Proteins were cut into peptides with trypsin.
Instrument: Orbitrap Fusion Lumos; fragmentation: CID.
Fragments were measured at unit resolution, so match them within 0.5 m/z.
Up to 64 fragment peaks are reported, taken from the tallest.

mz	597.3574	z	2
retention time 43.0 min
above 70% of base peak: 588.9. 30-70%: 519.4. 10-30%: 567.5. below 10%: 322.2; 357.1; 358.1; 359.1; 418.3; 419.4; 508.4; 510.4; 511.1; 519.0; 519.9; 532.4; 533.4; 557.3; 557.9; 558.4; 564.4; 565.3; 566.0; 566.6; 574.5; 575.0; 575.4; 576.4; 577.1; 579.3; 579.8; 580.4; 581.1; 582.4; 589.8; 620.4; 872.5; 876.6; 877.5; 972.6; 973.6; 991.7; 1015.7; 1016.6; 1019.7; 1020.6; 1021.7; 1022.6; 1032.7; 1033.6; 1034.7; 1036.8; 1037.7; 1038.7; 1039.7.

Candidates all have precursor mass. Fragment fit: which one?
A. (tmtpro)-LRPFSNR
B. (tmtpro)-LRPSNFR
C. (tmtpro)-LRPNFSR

Chosen: B ((tmtpro)-LRPSNFR). Matched b and y ion counts: 5 for A, 7 for B and 5 for C.

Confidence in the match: high
Peaks accounted for: 620.4 y5, 574.5 b2, 1019.7 b6, 991.7 a6, 1020.6 b6 iso1